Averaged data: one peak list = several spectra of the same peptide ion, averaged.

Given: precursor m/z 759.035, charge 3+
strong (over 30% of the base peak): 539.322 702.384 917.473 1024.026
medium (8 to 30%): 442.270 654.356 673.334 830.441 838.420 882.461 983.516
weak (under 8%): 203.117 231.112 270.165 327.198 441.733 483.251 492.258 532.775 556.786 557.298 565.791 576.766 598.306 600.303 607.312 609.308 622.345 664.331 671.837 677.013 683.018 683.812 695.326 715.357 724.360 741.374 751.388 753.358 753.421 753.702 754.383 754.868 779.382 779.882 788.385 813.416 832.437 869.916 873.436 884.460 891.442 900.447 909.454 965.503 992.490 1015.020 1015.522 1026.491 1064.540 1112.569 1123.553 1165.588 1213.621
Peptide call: ESDLHLPVTC(cam)VDASEQFLSK
Probability correct: 90%
Theoretical neutral mass: 2274.0838 Da
What each peak is: b10(2+) at 576.766 | y5 at 622.345 | b12(2+) at 683.812 | b6 at 695.326 | y6 at 751.388 | precursor-17(3+) at 753.358 | precursor-17(3+) isotope at 753.702 | y7 at 838.420 | b8-18 at 873.436 | b8 at 891.442 | y8 at 909.454 | b9 at 992.490 | y10 at 1123.553

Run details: Organism of origin: Zea mays. The method of fragmentation was CID.